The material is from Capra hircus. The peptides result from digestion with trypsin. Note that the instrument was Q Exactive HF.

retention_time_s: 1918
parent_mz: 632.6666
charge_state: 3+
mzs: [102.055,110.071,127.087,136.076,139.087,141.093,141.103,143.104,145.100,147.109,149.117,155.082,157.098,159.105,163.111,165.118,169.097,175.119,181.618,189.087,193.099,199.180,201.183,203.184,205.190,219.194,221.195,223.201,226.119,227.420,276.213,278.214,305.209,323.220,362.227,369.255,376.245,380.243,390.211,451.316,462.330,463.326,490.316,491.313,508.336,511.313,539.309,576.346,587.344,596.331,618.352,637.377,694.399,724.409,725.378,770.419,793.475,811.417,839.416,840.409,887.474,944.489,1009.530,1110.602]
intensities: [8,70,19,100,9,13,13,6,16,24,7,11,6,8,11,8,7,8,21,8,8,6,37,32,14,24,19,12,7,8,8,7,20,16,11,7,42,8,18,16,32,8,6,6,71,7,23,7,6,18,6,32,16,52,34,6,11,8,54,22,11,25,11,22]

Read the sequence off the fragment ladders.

At charge 3+, a precursor m/z of 632.6666 gives a neutral mass of 1894.978 Da.

y-ion series, C-terminus onward, starting at 19.018 (water plus a proton):
y1 451.316: +432.298 = K(+304.21)
y2 637.377: +186.061 = E(+57.02)
y3 724.409: +87.032 = S
y4 887.474: +163.065 = Y
y5 944.489: +57.015 = G
From: last y ion; to: whole peptide (MH+); difference: 951.50 = residues left unassigned

The b series goes from the N-terminus, and its starting value is a proton (1.007):
b1 376.245: +375.238 = A with the terminal +304.21
b2 539.309: +163.064 = Y
b3 596.331: +57.022 = G
b4 725.378: +129.047 = E
b5 839.416: +114.038 = N
b7 1009.530: +170.114 = a gap consistent with A + V, or G + L/I

From b 839.416, y 944.489 and the neutral mass: 113.09 = L/I

Match = (itraq8)-AYGENIGYSE(cam)K(itraq8), mass (calc.) = 1894.989 Da. The mass differences alone cannot distinguish L from I.

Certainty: probable
Marked peaks: 451.316 y1; 637.377 y2; 724.409 y3; 887.474 y4; 944.489 y5; 376.245 b1; 539.309 b2; 596.331 b3; 725.378 b4; 839.416 b5; 1009.530 b7; 511.313 a2; 811.417 a5; 102.055 immonium E; 136.076 immonium Y; 305.209 tag ion